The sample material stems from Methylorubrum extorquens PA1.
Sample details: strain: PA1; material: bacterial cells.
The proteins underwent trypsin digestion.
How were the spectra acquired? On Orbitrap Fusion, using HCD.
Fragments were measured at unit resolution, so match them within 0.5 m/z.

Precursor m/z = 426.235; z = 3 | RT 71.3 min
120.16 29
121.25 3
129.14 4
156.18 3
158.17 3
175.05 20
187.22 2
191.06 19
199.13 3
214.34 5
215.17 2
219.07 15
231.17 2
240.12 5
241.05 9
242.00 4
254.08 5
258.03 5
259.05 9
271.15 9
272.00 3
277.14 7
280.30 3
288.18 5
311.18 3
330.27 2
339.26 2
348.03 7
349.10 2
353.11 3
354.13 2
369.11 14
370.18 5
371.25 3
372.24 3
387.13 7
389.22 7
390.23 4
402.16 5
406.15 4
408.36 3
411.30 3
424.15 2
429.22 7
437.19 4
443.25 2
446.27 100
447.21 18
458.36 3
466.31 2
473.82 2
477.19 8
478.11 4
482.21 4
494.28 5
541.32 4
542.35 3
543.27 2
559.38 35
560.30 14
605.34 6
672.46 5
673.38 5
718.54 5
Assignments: 175.05 = y1 +R, 288.18 = y2 +L, 389.22 = y3 +T, 446.27 = y4 +G, 559.38 = y5 +L, 672.46 = y6 +L, 219.07 = b2 +AF, 477.19 = b4 +EE, 605.34 = b5 +Q, 191.06 = a2, 271.15 = y2-NH3 or y5-H2O^2, 120.16 = immonium F, 447.21 = y4 13C, 560.30 = y5 13C
Ranking:
#1 AFEEQLLGTLR (prob. 0.99)
Modifications: none
Monoisotopic mass: 1275.6823 Da
Share of listed intensity explained: 59%
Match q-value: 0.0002
Taxon: Methylorubrum extorquens
Neutral mass: 1275.683 Da
Stretches of unproven order: A1-F2